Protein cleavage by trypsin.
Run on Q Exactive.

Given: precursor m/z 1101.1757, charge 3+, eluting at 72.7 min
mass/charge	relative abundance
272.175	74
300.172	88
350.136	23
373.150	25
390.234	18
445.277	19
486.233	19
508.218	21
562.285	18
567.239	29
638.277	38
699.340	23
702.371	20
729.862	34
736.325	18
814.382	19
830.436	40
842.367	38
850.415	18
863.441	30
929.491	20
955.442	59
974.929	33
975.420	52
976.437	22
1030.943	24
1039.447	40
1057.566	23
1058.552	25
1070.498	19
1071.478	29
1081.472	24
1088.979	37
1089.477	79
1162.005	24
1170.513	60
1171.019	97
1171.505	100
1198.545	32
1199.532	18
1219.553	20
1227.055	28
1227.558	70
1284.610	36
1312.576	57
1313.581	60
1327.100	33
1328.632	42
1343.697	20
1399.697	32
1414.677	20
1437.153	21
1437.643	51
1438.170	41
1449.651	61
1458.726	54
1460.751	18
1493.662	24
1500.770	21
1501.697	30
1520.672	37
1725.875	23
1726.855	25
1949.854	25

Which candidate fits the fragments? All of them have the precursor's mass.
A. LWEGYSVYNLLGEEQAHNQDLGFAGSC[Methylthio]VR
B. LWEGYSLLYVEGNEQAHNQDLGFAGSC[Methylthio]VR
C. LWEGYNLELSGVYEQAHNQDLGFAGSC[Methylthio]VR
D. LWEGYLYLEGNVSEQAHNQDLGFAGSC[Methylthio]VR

Candidate B. For the b and y ions, the match counts are 14 for A, 19 for B, 13 for C and 14 for D.

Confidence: 0.99
Fragment ions:
  1171.019 y21 2+ M+1
  300.172 b2
  1089.477 y20 2+ M+1
  272.175 a2
  1227.558 y22 2+ M+1
  1449.651 y13
  1170.513 y21 2+
  1313.581 y12 M+1
  955.442 y9
  1312.576 y12
  1437.643 y26 2+ M+1
  1039.447 y19 2+
  842.367 y8
  638.277 y6
  1088.979 y20 2+
  1520.672 y14
  1327.100 y24 2+
  974.929 y18 2+
  1198.545 y11
  1501.697 y27 2+
  567.239 y5
  1227.055 y22 2+
  373.150 internal-WEG
  1030.943 y19-NH3 2+
  1162.005 y21-NH3 2+
  350.136 internal-EGY
  1437.153 y26 2+
  486.233 b4
  736.325 b6